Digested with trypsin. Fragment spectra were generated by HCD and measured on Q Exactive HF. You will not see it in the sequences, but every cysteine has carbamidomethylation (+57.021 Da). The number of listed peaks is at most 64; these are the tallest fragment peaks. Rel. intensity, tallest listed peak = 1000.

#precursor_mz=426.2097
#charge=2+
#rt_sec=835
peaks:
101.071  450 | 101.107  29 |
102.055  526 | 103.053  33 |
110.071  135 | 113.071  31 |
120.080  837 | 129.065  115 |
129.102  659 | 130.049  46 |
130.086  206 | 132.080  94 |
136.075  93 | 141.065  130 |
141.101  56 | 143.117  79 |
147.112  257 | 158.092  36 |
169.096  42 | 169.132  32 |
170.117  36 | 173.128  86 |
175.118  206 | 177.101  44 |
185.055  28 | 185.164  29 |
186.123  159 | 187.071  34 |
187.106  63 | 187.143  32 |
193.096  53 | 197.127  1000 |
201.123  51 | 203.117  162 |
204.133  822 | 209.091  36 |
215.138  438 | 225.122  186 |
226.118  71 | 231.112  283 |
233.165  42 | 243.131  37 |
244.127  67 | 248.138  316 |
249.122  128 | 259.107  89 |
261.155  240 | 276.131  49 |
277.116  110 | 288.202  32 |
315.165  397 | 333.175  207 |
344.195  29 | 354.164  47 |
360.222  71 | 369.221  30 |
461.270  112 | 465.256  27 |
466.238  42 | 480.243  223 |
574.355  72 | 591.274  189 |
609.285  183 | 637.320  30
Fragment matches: 101.107 imm. K, 102.055 a1, 120.080 imm. F, 129.102 y1-H2O, 130.086 y1-NH3, 147.112 y1, 186.123 y2-H2O, 187.071 internal EG, 187.106 y2-NH3, 204.133 y2, 215.138 a2, 225.122 b2-H2O, 243.131 b2, 249.122 internal EF-CO, 259.107 internal EF-H2O, 277.116 internal EF, 315.165 y3-H2O, 333.175 y3, 354.164 b3-H2O, 480.243 y4, 591.274 y5-H2O, 609.285 y5
Match: ELEFEGK, probability 0.99
Monoisotopic mass: 850.4072 Da; Error: -2.8 ppm; Explained intensity: 56%; Bond coverage: 5 of 6; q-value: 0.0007; Neutral mass: 850.405 Da; Order not shown by the fragments: E1-L2